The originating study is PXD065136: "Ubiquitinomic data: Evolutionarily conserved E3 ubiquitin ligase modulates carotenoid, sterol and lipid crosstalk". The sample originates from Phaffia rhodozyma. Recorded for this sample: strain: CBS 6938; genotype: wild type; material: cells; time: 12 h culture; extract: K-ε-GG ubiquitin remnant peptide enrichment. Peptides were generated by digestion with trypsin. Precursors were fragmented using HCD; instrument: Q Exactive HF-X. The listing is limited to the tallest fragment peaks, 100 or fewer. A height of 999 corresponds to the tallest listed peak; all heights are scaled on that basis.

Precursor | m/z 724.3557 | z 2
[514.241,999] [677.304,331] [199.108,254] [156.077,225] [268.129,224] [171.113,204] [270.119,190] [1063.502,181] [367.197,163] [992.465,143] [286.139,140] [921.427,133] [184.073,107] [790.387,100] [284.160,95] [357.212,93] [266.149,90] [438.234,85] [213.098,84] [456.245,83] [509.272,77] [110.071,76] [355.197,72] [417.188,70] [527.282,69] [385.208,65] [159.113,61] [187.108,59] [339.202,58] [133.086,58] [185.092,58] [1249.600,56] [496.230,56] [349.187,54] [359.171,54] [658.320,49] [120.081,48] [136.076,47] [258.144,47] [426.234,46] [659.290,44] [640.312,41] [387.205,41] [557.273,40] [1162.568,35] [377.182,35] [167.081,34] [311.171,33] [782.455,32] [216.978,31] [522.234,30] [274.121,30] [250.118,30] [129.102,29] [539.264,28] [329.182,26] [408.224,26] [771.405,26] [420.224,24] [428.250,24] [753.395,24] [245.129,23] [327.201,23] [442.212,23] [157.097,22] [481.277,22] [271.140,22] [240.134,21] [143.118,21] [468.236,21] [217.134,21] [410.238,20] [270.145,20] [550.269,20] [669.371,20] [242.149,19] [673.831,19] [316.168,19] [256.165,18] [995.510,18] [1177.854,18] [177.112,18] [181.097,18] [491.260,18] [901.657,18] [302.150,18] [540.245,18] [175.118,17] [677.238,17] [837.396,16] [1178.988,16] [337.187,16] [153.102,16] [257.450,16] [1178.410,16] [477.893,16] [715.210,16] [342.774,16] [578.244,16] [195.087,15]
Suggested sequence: TPSVAAMIYPFGGH 99%
Chemical formula: C67H98N16O18S | Precursor mass error: +0.2 ppm | Bond coverage: 13 of 13 | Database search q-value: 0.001 | Observed mass: 1446.697 Da | Specificity: one end was not made by the enzyme
Fragment annotation:
156.08: y1
213.10: y2
270.12: y3
417.19: y4
514.24: y5
677.30: y6
790.39: y7
921.43: y8
992.47: y9
1063.50: y10
1162.57: y11
1249.60: y12
673.83: y13^2
199.11: b2
286.14: b3
385.21: b4
456.25: b5
527.28: b6
658.32: b7
771.41: b8
195.09: y2-H2O
181.10: b2-H2O
268.13: b3-H2O
367.20: b4-H2O
438.23: b5-H2O
509.27: b6-H2O
640.31: b7-H2O
753.40: b8-H2O
171.11: a2
258.14: a3
357.21: a4
428.25: a5
157.10: internal PS-CO
159.11: internal SV-CO
167.08: internal PS-H2O
185.09: internal PS
187.11: internal SV
242.15: internal VAA
245.13: internal MI
266.15: internal PSV-H2O
274.12: internal AAM
284.16: internal PSV
302.15: internal PFG
316.17: internal AMI
329.18: internal SVAA
355.20: internal PSVA
359.17: internal PFGG
387.21: internal AAMI
426.23: internal PSVAA
557.27: internal PSVAAM
110.07: imm H
120.08: imm F
136.08: imm Y